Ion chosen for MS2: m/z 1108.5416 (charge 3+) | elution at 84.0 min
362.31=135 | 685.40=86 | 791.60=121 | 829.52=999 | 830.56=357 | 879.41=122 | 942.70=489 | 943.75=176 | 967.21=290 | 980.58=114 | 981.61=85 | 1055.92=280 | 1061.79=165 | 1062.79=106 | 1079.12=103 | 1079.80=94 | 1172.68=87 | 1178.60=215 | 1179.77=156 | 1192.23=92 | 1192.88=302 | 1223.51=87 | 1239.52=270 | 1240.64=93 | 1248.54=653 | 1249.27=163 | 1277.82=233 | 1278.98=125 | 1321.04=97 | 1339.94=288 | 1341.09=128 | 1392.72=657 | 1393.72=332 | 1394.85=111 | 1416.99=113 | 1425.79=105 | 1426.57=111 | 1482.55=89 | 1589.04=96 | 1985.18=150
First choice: C(+57.02)QGGNN(-17.03)AGHTVVVDGKEYDFHLLPSGIINTK
Conf.: speculative
Other contenders: C(+57.02)QGGN(-17.03)NAGHTVVVDGKEYDFHLLPSGIINTK - speculative; C(+57.02)Q(-17.03)GGNNAGHTVVVDGKEYDFHLLPSGIINTK - speculative
The site of the modification is ambiguous.
Fragment assignments for the first candidate:
362.31=135 (y3) | 685.40=86 (b7) | 791.60=121 (unassigned) | 829.52=999 (y8) | 830.56=357 (y8 isotope) | 879.41=122 (b9) | 942.70=489 (y9) | 943.75=176 (y9 isotope) | 967.21=290 (unassigned) | 980.58=114 (b10) | 981.61=85 (b10 isotope) | 1055.92=280 (y10) | 1061.79=165 (unassigned) | 1062.79=106 (unassigned) | 1079.12=103 (unassigned) | 1079.80=94 (b11) | 1172.68=87 (y21^2) | 1178.60=215 (b12) | 1179.77=156 (b12 isotope) | 1192.23=92 (unassigned) | 1192.88=302 (y11) | 1223.51=87 (y22^2) | 1239.52=270 (unassigned) | 1240.64=93 (unassigned) | 1248.54=653 (b23^2) | 1249.27=163 (unassigned) | 1277.82=233 (b13) | 1278.98=125 (b13 isotope) | 1321.04=97 (unassigned) | 1339.94=288 (y12) | 1341.09=128 (y12 isotope) | 1392.72=657 (b14) | 1393.72=332 (b14 isotope) | 1394.85=111 (unassigned) | 1416.99=113 (unassigned) | 1425.79=105 (unassigned) | 1426.57=111 (unassigned) | 1482.55=89 (unassigned) | 1589.04=96 (unassigned) | 1985.18=150 (b19)

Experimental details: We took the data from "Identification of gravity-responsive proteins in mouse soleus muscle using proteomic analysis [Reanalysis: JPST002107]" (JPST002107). The sample is from Mus musculus. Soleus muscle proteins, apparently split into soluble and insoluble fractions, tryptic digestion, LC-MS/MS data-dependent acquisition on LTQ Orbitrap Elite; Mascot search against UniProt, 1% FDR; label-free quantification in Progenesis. The proteins underwent trypsin digestion. These are CID spectra acquired on LTQ Orbitrap Elite. Fragment tolerance: 0.5 m/z.